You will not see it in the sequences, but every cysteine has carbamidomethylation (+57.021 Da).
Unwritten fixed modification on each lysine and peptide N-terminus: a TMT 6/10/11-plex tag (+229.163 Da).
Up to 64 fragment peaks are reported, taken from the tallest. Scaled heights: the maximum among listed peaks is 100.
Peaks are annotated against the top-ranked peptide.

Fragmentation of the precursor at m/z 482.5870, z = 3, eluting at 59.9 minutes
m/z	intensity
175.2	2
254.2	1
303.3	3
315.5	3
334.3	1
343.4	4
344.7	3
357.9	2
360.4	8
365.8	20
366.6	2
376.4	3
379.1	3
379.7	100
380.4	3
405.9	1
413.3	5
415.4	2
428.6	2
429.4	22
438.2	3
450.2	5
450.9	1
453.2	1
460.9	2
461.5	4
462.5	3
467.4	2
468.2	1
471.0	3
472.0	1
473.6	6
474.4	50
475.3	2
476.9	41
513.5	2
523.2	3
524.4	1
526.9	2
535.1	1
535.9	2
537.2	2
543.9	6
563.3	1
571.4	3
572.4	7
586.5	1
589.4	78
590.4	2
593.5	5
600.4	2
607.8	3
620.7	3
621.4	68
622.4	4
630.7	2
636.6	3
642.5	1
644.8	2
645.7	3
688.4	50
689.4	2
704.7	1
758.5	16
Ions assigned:
  303.3 y3
  360.4 y4
  589.4 y6
  688.4 y7
  413.3 y8 2+
  343.4 b1
  621.4 b3
  758.5 b4
  379.7 b4 2+
  429.4 b5 2+
  593.5 a3
  474.4 y5 or b2
  476.9 precursor-H2O 3+
  590.4 y6 isotope
  622.4 b3 isotope
  689.4 y7 isotope
Proposed peptides:
* LMFHVDNGAGR: 99%
Calculated monoisotopic mass: 1444.7448 Da
Precursor mass error: -3.9 ppm
Explained intensity: 77%
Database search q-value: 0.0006
Protein match: Laminin subunit alpha-2 (Lama2, Q60675)
Protein positions: 2993-3003
Organism: Mus musculus

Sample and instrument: Biological source: Mus musculus. The sample: strain: Diversity Outbred; material: heart; mixed in run: 10 mice of ages 6, 12 and 18 months, both sexes. The protease here was trypsin. Setup: Orbitrap Fusion, CID. Fragment m/z values are accurate only to about 0.5.